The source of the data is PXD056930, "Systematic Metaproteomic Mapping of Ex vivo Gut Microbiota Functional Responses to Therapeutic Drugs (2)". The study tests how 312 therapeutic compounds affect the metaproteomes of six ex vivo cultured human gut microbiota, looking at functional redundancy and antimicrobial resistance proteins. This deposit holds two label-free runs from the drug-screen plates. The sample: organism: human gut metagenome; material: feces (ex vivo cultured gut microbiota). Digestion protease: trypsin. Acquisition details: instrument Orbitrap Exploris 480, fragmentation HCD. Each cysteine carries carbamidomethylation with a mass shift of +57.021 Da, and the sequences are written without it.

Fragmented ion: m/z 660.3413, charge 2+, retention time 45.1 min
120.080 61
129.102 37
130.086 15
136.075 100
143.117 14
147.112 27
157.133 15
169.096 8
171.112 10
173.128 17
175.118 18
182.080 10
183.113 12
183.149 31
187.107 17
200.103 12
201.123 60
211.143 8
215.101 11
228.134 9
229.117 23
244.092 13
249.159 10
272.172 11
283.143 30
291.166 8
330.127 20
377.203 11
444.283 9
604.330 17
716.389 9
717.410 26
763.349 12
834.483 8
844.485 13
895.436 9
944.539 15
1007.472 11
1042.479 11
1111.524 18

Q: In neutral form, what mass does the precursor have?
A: With 1.00728 as the proton mass, (m/z − 1.00728) × 2 = 1318.668 Da.

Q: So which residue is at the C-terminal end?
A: Lysine (K)

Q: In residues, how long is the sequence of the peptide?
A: Number of residues: 11.

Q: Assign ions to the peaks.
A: 147.112 (y1 +K) | 377.203 (y3 +TE) | 604.330 (y5 +NL) | 717.410 (y6 +L) | 944.539 (y8 +NL) | 229.117 (b2 +DL) | 129.102 (y1-H2O) | 130.086 (y1-NH3) | 201.123 (a2)

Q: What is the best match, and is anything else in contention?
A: DLM(ox)NLLNLTEK [very likely]

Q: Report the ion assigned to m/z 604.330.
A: The identity of the m/z 604.330 peak is y5: the last 5 residues (NLTEK), charge 1+.

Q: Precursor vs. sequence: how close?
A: Expected m/z 660.3474; deviation -9.2 ppm.

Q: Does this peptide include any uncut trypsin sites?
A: No missed sites.